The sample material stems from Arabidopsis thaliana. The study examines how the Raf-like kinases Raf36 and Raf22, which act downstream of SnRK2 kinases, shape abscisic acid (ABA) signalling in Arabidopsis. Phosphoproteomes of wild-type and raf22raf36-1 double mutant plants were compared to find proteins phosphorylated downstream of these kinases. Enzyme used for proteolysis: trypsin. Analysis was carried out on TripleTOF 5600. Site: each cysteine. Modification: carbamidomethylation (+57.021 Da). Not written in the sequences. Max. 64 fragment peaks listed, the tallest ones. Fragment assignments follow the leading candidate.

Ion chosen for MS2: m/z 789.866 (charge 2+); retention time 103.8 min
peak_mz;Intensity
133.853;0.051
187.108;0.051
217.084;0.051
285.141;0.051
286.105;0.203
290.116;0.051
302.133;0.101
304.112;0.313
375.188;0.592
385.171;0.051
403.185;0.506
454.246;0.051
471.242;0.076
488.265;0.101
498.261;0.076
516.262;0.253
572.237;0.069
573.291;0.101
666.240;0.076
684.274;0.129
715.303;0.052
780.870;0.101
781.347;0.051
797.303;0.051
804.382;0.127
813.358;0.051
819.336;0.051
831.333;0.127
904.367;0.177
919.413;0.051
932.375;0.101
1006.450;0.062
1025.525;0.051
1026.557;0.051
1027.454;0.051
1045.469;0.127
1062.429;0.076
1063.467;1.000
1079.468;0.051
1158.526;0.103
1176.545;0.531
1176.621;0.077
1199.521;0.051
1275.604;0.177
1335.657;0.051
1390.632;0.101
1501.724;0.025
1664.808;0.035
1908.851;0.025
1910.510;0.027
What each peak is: 804.382 (y7) | 919.413 (y8 +D) | 1006.450 (y9 +S) | 1063.467 (y10 +G) | 1176.545 (y11 +I) | 1275.604 (y12 +V) | 1390.632 (y13 +D) | 304.112 (b3 +TSD) | 403.185 (b4 +V) | 516.262 (b5 +I) | 573.291 (b6 +G) | 1199.521 (b12) | 1045.469 (y10-H2O) | 1158.526 (y11-H2O) | 286.105 (b3-H2O) | 385.171 (b4-H2O) | 498.261 (b5-H2O) | 715.303 (b14-H2O 2+) | 375.188 (a4) | 780.870 (p-H2O 2+) | 781.347 (p-NH3 2+) | 302.133 (SDV internal)
Candidates, best first:
1) TSDVIGSDEGTHFTL (firm)
Formula: C67H103N17O27
Share of listed intensity explained: 72%
Cleavages seen: 8 of 14
Measured neutral mass: 1577.717 Da
Termini: one end was not made by the enzyme
Order not shown by the fragments: T1-S2, E9-H12, F13-L15